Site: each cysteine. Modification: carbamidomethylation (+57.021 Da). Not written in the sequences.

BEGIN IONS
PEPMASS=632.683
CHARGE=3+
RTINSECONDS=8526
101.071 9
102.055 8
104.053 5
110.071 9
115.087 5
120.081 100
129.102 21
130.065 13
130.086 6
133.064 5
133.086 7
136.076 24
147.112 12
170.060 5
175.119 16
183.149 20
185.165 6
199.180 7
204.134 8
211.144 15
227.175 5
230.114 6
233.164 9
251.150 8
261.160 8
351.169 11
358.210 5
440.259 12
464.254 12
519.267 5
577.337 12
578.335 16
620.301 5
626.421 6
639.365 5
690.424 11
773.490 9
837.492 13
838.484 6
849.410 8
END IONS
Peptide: TQKTDQFPLFLIIM(+15.99)GK - 99%
Observed mass: 1895.027 Da
Order taken from the database: T1-Q2, T4-F7, P8-L9
Marked peaks:
- 120.081: immonium F
- 129.102: y1-H2O
- 183.149: internal PL-CO
- 211.144: internal PL
- 837.492: y7
- 147.112: y1
- 464.254: y4
- 577.337: y5
- 351.169: y3
- 690.424: y6
- 233.164: internal LF-CO
- 773.490: y7-CH4SO
- 101.071: immonium Q
- 204.134: y2
- 849.410: b7
- 261.160: internal LF
- 199.180: internal LI-CO
- 230.114: b2
- 626.421: y6-CH4SO
- 130.086: y1-NH3
- 104.053: immonium M
- 358.210: b3
- 227.175: internal LI

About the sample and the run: The sample material stems from Homo sapiens. The sample: strain: primary erythroid progenitor (CFU-E) cells; material: whole cell lysate; clinical group: healthy donor; treatment: unstimulated, growth factor deprived; method: label-free LC-MS/MS, Q Exactive. Digestion protease: trypsin. The data were collected using HCD fragmentation.